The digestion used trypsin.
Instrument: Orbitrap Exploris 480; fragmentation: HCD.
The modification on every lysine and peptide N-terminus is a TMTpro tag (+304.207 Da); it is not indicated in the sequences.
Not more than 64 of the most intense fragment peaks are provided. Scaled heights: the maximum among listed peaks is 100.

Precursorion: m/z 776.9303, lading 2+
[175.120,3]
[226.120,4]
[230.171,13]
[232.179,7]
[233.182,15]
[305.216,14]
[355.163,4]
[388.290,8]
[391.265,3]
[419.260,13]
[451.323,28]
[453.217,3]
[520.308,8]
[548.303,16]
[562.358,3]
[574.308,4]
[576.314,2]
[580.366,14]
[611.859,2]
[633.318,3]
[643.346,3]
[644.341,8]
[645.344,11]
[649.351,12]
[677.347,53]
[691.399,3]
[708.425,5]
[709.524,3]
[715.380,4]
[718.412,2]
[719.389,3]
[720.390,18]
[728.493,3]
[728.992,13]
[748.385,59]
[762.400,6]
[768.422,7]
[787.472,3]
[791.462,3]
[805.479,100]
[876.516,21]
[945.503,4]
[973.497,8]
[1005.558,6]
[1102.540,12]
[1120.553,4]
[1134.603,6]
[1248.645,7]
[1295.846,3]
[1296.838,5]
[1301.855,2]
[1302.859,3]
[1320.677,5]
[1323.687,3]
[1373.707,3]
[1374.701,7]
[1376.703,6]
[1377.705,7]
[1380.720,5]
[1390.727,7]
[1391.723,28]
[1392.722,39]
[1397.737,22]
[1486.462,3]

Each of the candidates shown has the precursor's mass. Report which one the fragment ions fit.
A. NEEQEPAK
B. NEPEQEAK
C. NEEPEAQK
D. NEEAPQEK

Choice D, NEEAPQEK. b and y ions that find a matching peak: 8 for A, 7 for B, 8 for C and 13 for D.

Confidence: confident, 99%
Assigned peaks: 226.120 internal PQ | 305.216 cleaved tag | 355.163 internal PQE | 391.265 a1 | 419.260 b1 | 451.323 y1 | 520.308 a2 | 548.303 b2 | 562.358 y2-H2O | 580.366 y2 | 649.351 a3 | 677.347 b3 | 691.399 y3-NH3 | 708.425 y3 | 720.390 a4 | 748.385 b4 | 768.422 p-NH3(2+) | 787.472 y4-H2O | 805.479 y4 | 876.516 y5 | 945.503 a6 | 973.497 b6 | 1005.558 y6 | 1102.540 b7 | 1134.603 y7